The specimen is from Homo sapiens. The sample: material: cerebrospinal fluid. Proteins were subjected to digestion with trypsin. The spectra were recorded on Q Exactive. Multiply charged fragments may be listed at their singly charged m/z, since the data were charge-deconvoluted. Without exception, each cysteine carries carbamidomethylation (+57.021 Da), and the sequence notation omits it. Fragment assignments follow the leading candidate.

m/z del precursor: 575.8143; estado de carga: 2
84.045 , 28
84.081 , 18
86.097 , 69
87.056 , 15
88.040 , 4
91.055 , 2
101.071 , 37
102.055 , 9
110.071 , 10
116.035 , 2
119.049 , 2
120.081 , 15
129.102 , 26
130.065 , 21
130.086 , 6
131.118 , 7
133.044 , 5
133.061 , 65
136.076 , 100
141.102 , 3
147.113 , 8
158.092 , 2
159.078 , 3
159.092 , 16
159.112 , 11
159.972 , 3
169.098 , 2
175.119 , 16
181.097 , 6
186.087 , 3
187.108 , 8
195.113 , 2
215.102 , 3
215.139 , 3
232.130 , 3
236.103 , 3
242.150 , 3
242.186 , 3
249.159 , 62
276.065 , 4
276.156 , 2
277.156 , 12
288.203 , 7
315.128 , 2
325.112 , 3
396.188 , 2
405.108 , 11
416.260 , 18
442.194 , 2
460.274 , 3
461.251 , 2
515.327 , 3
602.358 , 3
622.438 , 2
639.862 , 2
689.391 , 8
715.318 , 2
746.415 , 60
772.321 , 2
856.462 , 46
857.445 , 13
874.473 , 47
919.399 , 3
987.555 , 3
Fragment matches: 175.119 is y1 +R, 288.203 is y2 +L, 416.260 is y3 +Q, 515.327 is y4 +V, 602.358 is y5 +S, 689.391 is y6 +S, 746.415 is y7 +G, 874.473 is y8 +Q, 987.555 is y9 +L, 277.156 is b2 +YL, 158.092 is y1-NH3, 856.462 is y8-H2O, 857.445 is y8-NH3, 249.159 is a2, 159.112 is int(SV-CO), 169.098 is int(SV-H2O), 186.087 is int(QG), 187.108 is int(SV), 242.150 is int(LQ), 84.045 is imm Q-NH3, 86.097 is imm L/I, 101.071 is imm Q, 136.076 is imm Y
Proposed peptides: {"YLQGSSVQLR": "very strong, 99%"}
PTMs: none | Precursor error: -0.2 ppm | Bonds covered: 9 of 9 | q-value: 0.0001 | Protein: Vasorin (VASN, Q6EMK4) | Protein positions: 483-492 | Species: Homo sapiens